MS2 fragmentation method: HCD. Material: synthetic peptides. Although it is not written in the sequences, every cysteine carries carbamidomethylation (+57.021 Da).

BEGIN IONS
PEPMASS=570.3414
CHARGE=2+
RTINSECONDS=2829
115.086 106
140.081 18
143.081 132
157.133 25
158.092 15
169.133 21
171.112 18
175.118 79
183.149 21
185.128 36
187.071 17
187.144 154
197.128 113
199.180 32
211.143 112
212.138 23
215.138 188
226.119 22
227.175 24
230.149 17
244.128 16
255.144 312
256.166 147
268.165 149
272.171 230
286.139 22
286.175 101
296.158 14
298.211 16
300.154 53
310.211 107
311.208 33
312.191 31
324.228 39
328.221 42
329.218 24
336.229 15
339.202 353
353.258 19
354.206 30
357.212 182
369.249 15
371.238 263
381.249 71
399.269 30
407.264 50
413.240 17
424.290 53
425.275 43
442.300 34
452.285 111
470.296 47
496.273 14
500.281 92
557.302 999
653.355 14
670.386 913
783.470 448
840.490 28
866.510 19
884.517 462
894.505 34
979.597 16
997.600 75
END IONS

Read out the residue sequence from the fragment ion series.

Precursor m/z 570.3414, charge 2+, neutral mass 1138.668 Da.

y series, read from the C-terminus, starting from water plus a proton (19.018):
y1 175.118: +156.100 = R
y2 272.171: +97.053 = P
y3 371.238: +99.067 = V
y4 500.281: +129.043 = E
y5 557.302: +57.021 = G
y6 670.386: +113.084 = L/I
y7 783.470: +113.084 = L/I
y8 884.517: +101.047 = T
y9 997.600: +113.083 = L/I
Step from the last y ion to MH+: 142.08 = maybe A + A

b series (read from the N-terminus; start 1.007, a proton):
b2 143.081: +142.074 = maybe A + A
b3 256.166: +113.085 = L/I
b4 357.212: +101.046 = T
b5 470.296: +113.084 = L/I

Reading, N- to C-terminus: <142.074>LTLLGEVPR (unresolved stretches are given as masses). L is written for L/I.

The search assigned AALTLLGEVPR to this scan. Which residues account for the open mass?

142.074 Da is AA, whose residues add up to 142.074.
The whole peptide comes to 1138.671 Da, against 1138.668 measured.

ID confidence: 99%
Peak labels:
- 175.12: y1
- 272.17: y2
- 371.24: y3
- 500.28: y4
- 557.30: y5
- 670.39: y6
- 783.47: y7
- 884.52: y8
- 997.60: y9
- 143.08: b2
- 256.17: b3
- 357.21: b4
- 470.30: b5
- 158.09: y1-NH3
- 255.14: y2-NH3
- 653.36: y6-NH3
- 866.51: y8-H2O
- 979.60: y9-H2O
- 339.20: b4-H2O
- 452.29: b5-H2O
- 115.09: a2
- 329.22: a4
- 442.30: a5
- 157.13: internal AL-CO
- 169.13: internal VP-CO
- 171.11: internal LG
- 185.13: internal AL
- 187.07: internal GE
- 187.14: internal LT-CO
- 197.13: internal VP
- 199.18: internal LL-CO
- 215.14: internal LT
- 227.18: internal LL
- 268.17: internal ALT-H2O
- 286.14: internal GEV
- 286.18: internal ALT
- 300.15: internal LGE
- 310.21: internal LTL-H2O
- 328.22: internal LTL
- 413.24: internal LLGE